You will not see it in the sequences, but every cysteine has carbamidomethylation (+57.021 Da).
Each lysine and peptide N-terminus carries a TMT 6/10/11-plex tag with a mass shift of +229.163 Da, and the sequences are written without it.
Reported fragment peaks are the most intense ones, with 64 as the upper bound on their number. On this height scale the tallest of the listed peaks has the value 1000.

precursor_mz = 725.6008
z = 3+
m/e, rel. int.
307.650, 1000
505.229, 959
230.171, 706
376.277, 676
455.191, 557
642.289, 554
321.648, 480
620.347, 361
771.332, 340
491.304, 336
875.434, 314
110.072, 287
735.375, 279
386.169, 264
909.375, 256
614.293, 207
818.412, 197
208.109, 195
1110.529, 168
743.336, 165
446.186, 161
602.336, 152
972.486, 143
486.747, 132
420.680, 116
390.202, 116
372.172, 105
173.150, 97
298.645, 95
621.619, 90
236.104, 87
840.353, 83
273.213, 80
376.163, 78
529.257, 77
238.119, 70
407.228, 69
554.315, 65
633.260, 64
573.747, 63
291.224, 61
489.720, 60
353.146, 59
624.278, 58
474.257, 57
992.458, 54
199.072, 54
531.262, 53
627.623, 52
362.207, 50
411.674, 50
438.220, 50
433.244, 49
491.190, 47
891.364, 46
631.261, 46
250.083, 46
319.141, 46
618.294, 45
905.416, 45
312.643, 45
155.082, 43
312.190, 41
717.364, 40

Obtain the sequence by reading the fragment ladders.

The precursor sits at m/z 725.6008 with charge 3+, so the neutral mass is 2173.781 Da.

Take water plus a proton (19.018) as the start and read the y series from the C-terminus:
y1 376.277: +357.259 = K(+229.16)
y2 491.304: +115.027 = D
y3 620.347: +129.043 = E
y4 735.375: +115.028 = D
End of the y ladder to MH+: 1439.41 = an open gap

b ladder (N-terminus first), start = proton (1.007):
b1 390.202: +389.195 = C(+57.02) with the terminal +229.16
b2 505.229: +115.027 = D
b3 642.289: +137.060 = H
b4 771.332: +129.043 = E

Across the two ladders, b 771.332 to the complement of y 735.375: 669.09 = an open gap

These steps get as far as CDHE(669.09 Da)DEDK, leaving the gaps open.

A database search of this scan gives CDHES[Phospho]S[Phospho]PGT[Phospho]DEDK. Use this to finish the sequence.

669.09 = S[Phospho]S[Phospho]PGT[Phospho] (calculated 669.085)
Its calculated mass is 2173.772 Da, and the precursor gives 2173.781.

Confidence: 0.99
Identified fragments: imm. H = 110.072 | internal PG = 155.082 | intact tag = 230.171 | b3-18^2 = 312.643 | b3^2 = 321.648 | a1 = 362.207 | y1 = 376.277 | b4^2 = 386.169 | b1 = 390.202 | b5-98^2 = 420.680 | y6-98^2 = 438.220 | y7-98^2 = 486.747 | y2 = 491.304 | b2 = 505.229 | y3-18 = 602.336 | a3 = 614.293 | y3 = 620.347 | b3-18 = 624.278 | b3 = 642.289 | y4-18 = 717.364 | y4 = 735.375 | a4 = 743.336 | b4 = 771.332 | y5-98 = 818.412 | b5-98 = 840.353 | y6-98 = 875.434 | y7-98 = 972.486